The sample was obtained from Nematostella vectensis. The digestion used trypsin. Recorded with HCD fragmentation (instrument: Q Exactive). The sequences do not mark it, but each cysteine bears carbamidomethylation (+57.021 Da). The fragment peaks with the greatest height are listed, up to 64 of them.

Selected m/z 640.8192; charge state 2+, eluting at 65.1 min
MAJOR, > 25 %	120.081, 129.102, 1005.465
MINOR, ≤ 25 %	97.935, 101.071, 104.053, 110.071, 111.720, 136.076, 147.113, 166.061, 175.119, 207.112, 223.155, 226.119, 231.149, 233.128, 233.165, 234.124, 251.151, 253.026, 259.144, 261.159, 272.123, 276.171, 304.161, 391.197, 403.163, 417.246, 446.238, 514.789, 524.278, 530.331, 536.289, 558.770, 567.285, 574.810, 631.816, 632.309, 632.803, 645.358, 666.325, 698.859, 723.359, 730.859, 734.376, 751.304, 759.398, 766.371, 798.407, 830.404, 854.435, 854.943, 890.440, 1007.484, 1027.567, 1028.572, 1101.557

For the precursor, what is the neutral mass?
In daltons, 1279.624, from (m/z − 1.00728) × 2.

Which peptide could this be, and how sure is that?
1) FKDMNDIIER (0.99)

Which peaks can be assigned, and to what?
104.05 (Imm-M), 120.08 (Imm-F), 175.12 (y1), 259.14 (b2-NH3), 276.17 (b2), 304.16 (y2), 391.20 (b3), 417.25 (y3), 530.33 (y4), 558.77 (y9-NH3++), 567.29 (y9++), 631.82 (precursor-H2O++), 632.31 (precursor-NH3++), 645.36 (y5), 751.30 (b6), 759.40 (y6), 890.44 (y7), 1005.47 (y8)

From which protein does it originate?
Aldehyde dehydrogenase domain-containing protein (NEMVEDRAFT_v1g179476, A7RLS5), residues 433 to 442.